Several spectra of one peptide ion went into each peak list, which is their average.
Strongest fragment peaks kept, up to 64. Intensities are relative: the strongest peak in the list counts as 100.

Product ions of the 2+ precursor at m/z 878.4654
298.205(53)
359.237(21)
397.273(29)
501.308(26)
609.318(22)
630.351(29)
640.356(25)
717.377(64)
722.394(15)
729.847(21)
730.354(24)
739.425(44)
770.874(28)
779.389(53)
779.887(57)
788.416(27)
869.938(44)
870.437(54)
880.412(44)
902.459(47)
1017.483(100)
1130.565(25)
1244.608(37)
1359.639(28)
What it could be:
1) VVVVDNLDNASEAALAR: 99%
Share of listed intensity explained: 92%; Order not fixed by the main ion series: L15-R17
Labelled peaks: 359.237: y3 | 501.308: y5 | 630.351: y6 | 717.377: y7 | 788.416: y8 | 902.459: y9 | 1017.483: y10 | 1130.565: y11 | 1244.608: y12 | 1359.639: y13 | 729.847: y14(2+) | 779.389: y15(2+) | 298.205: b3 | 397.273: b4 | 739.425: b7 | 770.874: y15-NH3(2+) | 609.318: b6-NH3 | 722.394: b7-NH3 | 869.938: precursor-NH3(2+) | 730.354: y14(2+) iso1 | 779.887: y15(2+) iso1 | 870.437: precursor-NH3(2+) iso1

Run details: The material is from Zea mays. Fragmentation technique: CID.